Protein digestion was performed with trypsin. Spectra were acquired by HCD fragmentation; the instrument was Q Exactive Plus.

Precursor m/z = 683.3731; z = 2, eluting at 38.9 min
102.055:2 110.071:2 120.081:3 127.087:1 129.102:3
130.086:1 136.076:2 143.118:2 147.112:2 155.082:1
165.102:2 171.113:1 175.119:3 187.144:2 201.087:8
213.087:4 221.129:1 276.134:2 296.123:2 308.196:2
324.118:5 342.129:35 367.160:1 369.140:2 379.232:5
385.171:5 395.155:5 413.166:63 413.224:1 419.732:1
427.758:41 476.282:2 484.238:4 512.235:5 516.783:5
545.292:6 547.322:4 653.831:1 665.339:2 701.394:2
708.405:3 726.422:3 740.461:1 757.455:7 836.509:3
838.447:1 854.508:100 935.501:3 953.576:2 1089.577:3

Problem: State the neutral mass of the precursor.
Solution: 1364.732 Da, obtained as 2 × (m/z − 1.00728).

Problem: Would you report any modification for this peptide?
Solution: Yes, it carries cyclisation to pyroglutamate on the N-terminus and a diglycine remnant of ubiquitin on K11.

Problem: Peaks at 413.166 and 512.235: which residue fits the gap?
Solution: Between the peaks lies a gap of 99.069, matching valine (V), for which the residue mass is 99.068.

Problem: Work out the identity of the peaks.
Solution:
y1: 147.112
y3: 476.282
y4: 547.322
y6: 757.455
y6^2: 379.232
y7: 854.508
y7^2: 427.758
y8: 953.576
b2: 213.087
b3: 342.129
b4: 413.166
b5: 512.235
y1-H2O: 129.102
y1-NH3: 130.086
b3-H2O: 324.118
b4-H2O: 395.155
a4: 385.171
a5: 484.238
int AV-CO: 143.118
int AV: 171.113
int EA: 201.087
int PPI: 308.196
int PPIASK[+114.0429]: 708.405
immonium E: 102.055

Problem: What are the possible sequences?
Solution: {"[-17.0265]-QTEAVPPIASK[+114.0429]K": "99%"}

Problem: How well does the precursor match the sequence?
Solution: m/z calculated: 683.3723. Resulting error: +1.2 ppm.

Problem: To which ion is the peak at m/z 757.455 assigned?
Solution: Identity of m/z 757.455: y6 - the last 6 residues (PIASKK), charge 1+.